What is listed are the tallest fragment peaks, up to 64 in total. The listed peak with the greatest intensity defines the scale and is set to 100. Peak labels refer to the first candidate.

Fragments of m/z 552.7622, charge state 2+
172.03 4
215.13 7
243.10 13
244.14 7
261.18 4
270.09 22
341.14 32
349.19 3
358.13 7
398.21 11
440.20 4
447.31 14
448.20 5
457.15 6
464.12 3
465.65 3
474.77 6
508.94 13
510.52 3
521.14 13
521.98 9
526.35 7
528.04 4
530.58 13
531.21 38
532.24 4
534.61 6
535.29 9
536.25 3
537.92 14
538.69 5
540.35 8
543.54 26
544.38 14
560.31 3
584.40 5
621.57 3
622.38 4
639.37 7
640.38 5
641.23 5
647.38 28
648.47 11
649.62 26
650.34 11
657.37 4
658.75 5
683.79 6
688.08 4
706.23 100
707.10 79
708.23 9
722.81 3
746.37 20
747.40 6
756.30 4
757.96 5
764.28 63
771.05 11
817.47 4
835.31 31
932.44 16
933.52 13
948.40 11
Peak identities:
* 349.19 = y_3 +DSK
* 464.12 = y_4 +D
* 521.14 = y_5 +G
* 261.18 = y_5^2+
* 650.34 = y_6 +E
* 764.28 = y_8 +GG
* 835.31 = y_9 +A
* 948.40 = y_10 +L
* 474.77 = y_10^2+
* 270.09 = b_2 +[Carbamyl]-LL
* 341.14 = b_3 +A
* 398.21 = b_4 +G
* 584.40 = b_6 +GE
* 756.30 = b_8 +GD
* 543.54 = parent-18^2+
Best hit: [Carbamyl]-LLAGGEGDDSK
ID confidence: highly likely
Calculated mass: 1103.5095 Da | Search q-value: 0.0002 | Source protein: 1-pyrroline-5-carboxylate dehydrogenase (rocA, P39634) | Residues: 384-394 | Protein's organism: Bacillus subtilis | Precursor neutral mass: 1103.510 Da | Order not fixed by the main ion series: D9-K11

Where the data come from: The sample derives from Bacillus subtilis subsp. subtilis str. 168. Conditions of this sample: strain: 168 trp+; material: cells; extract: Lys-C digest; method: LTQ Orbitrap Elite, CID. Fragment ions were generated by CID. Expect fragment mass errors of up to 0.5 m/z.